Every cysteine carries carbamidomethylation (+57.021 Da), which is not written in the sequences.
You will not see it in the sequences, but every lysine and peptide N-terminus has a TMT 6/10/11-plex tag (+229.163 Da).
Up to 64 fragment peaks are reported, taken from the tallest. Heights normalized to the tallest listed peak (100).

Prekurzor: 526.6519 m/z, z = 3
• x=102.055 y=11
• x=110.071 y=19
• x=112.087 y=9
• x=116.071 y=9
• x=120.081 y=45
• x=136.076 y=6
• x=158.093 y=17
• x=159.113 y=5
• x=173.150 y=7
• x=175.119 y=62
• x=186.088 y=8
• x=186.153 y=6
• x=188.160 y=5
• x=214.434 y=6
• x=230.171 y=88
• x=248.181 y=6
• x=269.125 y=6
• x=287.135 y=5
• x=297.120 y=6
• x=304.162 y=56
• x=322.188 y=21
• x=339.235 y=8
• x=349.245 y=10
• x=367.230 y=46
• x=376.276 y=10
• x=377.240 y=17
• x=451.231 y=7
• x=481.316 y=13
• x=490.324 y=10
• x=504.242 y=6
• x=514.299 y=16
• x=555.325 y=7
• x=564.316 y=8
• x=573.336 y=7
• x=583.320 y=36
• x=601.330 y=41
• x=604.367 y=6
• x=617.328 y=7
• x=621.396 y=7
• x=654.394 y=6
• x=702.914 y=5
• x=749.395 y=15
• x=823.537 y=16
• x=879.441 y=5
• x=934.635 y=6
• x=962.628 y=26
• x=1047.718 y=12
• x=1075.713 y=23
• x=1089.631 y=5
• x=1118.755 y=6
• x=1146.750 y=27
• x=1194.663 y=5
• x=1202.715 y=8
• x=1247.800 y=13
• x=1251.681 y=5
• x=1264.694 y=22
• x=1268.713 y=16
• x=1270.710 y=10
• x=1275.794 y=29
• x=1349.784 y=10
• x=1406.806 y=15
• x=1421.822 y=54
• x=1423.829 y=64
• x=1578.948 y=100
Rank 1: FLNKLAEER (prob. 0.99)
PTMs: only the fixed ones
Molecular formula: C66[13C]8H122N16[15N]2O19
Explained intensity: 31%
Bond coverage: 7 of 8
Source protein: Matrin-3 (MATR3, P43243)
Taxon: Homo sapiens
Observed mass: 1576.934 Da
Residues the ladder does not order: A6-E7
Fragment matches:
y1: 175.12
y2: 304.16
y4: 504.24
y5: 617.33
b1: 377.24
b2: 490.32
b3: 604.37
b4^2: 481.32
y1-17: 158.09
y2-17: 287.14
a1: 349.25
imm(E): 102.06
imm(R-17): 112.09
imm(F): 120.08
whole tag: 230.17

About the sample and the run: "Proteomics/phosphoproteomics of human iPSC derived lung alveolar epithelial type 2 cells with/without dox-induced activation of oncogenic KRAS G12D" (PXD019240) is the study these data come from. Taxonomy: Homo sapiens. Conditions of this sample: strain: iPSC line with NKX2-1 GFP and SFTPC tdTomato reporters; material: iPSC-derived alveolar epithelial type 2 cells; genotype: doxycycline-inducible KRAS G12D in AAVS1; extract: whole proteome; tmt mix: doxycycline vs vehicle. Digestion was done with trypsin. The spectra were recorded on Q Exactive HF-X. Fragment m/z values are singly charged equivalents where a charge could be assigned, and as recorded otherwise.